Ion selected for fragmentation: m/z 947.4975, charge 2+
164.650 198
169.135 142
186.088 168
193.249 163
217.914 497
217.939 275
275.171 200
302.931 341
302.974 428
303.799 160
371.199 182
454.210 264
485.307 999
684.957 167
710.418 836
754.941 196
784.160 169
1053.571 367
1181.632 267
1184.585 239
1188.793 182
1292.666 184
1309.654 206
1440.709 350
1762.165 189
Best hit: LSGPVMQQSQQPQPLQK - strong
Modified residues: none; Chemical formula: C81H136N24O26S; Calculated mass: 1892.9778 Da; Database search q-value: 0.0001; Protein: Methylcytosine dioxygenase TET2 (TET2, Q6N021); Location: 1517-1533; Precursor neutral mass: 1892.980 Da; Order not shown by the fragments: L1-V5, M6-Q7, S9-Q11, P12-Q13, P14-L15, Q16-K17
Assignments: 275.171 = y2, 485.307 = y4, 710.418 = y6, 1053.571 = y9, 1181.632 = y10, 1184.585 = b11, 1292.666 = y11-NH3, 1440.709 = y12

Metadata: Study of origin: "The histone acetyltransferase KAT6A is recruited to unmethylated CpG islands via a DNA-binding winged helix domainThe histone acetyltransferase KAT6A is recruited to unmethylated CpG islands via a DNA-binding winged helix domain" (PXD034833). The sample was taken from Homo sapiens. Sample details: strain: HEK293; material: cells; extract: FLAG immunoprecipitation. The peptides result from digestion with trypsin. Mass spectrometer Q Exactive HF, fragmentation HCD.